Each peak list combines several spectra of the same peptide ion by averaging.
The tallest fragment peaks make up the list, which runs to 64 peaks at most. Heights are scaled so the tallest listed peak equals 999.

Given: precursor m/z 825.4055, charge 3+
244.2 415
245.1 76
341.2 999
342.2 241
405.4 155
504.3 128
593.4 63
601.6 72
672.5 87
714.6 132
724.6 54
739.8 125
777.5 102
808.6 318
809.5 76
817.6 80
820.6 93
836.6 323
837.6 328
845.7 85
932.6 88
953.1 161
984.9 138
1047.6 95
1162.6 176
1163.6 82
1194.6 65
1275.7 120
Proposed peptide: LAYRPVHM(ox)NTLDDEVESFPPK
How sure: very strong, 99%
Modifications: oxidation on M8; Elemental formula: C110H168N28O35S; Matched intensity: 67%; Cleavages seen: 10 of 20; Stretches of unproven order: L1-R4, V6-H7, M8-T10, V15-F18, P20-K21
Annotated peaks:
y2: 244.2
y3: 341.2
b4: 504.3
b5: 601.6
a6: 672.5
b12++: 714.6
b7-NH3: 820.6
b14++: 836.6
b7: 837.6
y8: 932.6
b17-H2O++: 984.9
y9: 1047.6
y10: 1162.6
y10 iso1: 1163.6
y11: 1275.7

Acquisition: In terms of species, the sample is from Zea mays. Tandem mass spectra were obtained by HCD. Low-resolution MS/MS; allow 0.5 m/z on fragment masses.